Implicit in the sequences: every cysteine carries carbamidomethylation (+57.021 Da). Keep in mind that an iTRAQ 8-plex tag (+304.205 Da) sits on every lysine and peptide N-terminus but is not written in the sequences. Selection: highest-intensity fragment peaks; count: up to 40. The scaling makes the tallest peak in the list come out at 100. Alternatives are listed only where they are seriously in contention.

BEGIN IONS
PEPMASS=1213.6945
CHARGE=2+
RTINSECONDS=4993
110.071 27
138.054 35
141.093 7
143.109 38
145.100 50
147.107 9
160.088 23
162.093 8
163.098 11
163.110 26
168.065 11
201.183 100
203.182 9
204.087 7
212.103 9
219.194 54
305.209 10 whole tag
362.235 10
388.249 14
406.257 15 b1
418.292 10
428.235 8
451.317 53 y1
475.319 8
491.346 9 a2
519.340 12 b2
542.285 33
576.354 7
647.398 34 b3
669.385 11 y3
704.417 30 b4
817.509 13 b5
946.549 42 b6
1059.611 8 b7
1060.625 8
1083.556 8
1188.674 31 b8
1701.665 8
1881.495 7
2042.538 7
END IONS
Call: TLQGLEIELQSQLSMK
Match confidence: favoured, 75%
Lower-ranked matches: TIQGLEIELQSQLSMK [outside chance, 25%]
Leucine and isoleucine cannot be told apart here.
Precursor neutral mass: 2425.374 Da

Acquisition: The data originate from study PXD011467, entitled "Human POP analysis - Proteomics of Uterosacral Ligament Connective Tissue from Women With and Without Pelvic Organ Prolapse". Organism(s): Homo sapiens. Sample details: material: uterosacral ligament connective tissue. Proteins were digested with trypsin. Recorded on Q Exactive.